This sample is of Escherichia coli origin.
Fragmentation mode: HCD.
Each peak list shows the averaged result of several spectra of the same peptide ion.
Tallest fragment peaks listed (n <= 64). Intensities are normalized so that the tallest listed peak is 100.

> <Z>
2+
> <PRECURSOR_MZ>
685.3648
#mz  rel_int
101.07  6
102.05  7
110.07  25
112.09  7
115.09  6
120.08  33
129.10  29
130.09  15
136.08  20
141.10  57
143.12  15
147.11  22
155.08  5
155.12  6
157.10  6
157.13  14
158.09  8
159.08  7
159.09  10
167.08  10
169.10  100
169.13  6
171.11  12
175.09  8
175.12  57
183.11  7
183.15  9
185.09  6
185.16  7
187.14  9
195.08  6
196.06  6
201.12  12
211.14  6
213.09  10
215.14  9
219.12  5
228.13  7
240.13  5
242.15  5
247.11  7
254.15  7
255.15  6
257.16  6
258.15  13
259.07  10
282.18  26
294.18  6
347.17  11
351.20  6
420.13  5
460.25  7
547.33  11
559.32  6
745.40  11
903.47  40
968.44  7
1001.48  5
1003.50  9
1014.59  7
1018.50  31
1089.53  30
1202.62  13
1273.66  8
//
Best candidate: PALANGTWVIGDR
Conf.: 99%
Modified residues: none; Elemental formula: C61H96N18O18; Theoretical neutral mass: 1368.7150 Da; Bond coverage: 8 of 12; Protein match: Thymidylate kinase (tmk, P0A720); Residues: 88-100; Order not shown by the fragments: P1-A2, A4-N5, G6-T7, G11-D12
Fragment assignments: 112.09 [immonium R-NH3] | 141.10 [a2] | 158.09 [y1-NH3] | 159.09 [immonium W] | 169.10 [b2] | 175.12 [y1] | 282.18 [b3] | 347.17 [y3] | 460.25 [y4] | 559.32 [y5] | 745.40 [y6] | 903.47 [y8]